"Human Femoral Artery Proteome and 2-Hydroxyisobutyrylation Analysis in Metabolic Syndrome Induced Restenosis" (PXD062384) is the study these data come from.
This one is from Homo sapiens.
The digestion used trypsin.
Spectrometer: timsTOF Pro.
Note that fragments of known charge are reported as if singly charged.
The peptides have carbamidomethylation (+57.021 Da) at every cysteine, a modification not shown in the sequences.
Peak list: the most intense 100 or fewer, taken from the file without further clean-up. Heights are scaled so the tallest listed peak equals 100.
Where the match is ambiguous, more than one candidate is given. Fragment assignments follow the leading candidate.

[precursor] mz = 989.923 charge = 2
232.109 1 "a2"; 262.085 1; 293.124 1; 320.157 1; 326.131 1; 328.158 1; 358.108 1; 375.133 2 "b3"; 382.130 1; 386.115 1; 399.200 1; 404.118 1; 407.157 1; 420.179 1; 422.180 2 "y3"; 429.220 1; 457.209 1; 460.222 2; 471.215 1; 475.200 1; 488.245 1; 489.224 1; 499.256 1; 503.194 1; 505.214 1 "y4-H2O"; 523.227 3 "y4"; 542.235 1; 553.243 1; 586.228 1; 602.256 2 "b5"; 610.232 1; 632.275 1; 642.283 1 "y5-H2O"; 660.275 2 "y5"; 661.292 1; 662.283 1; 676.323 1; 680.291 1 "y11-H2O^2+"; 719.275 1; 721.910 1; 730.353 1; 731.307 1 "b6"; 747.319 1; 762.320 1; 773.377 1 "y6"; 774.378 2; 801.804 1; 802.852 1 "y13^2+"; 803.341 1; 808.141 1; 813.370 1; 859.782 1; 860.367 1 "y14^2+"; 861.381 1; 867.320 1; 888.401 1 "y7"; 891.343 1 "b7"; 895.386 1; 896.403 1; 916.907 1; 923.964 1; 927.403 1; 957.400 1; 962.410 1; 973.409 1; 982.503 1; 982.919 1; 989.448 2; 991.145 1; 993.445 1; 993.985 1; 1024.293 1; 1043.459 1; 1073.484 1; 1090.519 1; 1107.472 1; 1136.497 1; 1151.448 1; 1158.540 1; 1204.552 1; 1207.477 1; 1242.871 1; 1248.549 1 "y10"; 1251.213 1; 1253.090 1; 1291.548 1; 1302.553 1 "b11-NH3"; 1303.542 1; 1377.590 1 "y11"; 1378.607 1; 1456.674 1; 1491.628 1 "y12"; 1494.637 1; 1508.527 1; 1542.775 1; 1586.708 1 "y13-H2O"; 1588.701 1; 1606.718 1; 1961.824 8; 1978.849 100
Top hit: CVDINECVTDLHTCSR
Match confidence: 90%
Formula: C77H127N25O30S3 | Monoisotopic mass: 1977.8343 Da | Explained intensity: 12% | Bonds covered: 11 of 15 | Species: Homo sapiens | Precursor neutral mass: 1977.831 Da